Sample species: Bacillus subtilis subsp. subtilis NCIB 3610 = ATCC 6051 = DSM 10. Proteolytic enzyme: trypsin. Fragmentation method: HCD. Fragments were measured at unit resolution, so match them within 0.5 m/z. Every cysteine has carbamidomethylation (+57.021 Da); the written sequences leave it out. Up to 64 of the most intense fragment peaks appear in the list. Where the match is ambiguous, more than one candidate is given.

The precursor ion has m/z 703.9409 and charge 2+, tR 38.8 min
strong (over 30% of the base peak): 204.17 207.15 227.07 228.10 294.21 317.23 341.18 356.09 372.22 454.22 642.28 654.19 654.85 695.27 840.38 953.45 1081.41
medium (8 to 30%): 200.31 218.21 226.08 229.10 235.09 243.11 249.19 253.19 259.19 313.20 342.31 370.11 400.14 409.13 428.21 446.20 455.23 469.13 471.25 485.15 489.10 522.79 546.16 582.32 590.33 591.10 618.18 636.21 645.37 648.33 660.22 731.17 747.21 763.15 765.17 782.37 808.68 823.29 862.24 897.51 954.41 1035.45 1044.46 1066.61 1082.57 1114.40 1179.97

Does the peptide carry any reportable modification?
Yes. Reportable: butyrylation on K6.

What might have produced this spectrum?
NLLLIK(+70.04)GNVPGAK
Chance of being right: 90%
Alternative assignments: n/a

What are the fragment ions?
372.22 y4; 341.18 b3; 228.10 b2; 695.27 precursor-H2O(2+); 953.45 y9; 840.38 y8; 642.28 y7; 454.22 b4; 590.33 y11(2+); 1066.61 y10; 471.25 y5; 954.41 y9 iso1; 455.23 b4 iso1; 218.21 y2; 313.20 a3

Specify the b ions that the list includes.
b2, b3 and b4.

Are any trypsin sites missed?
No site was missed.

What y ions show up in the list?
y2, y4, y5, y7, y8, y9, y10 and y11.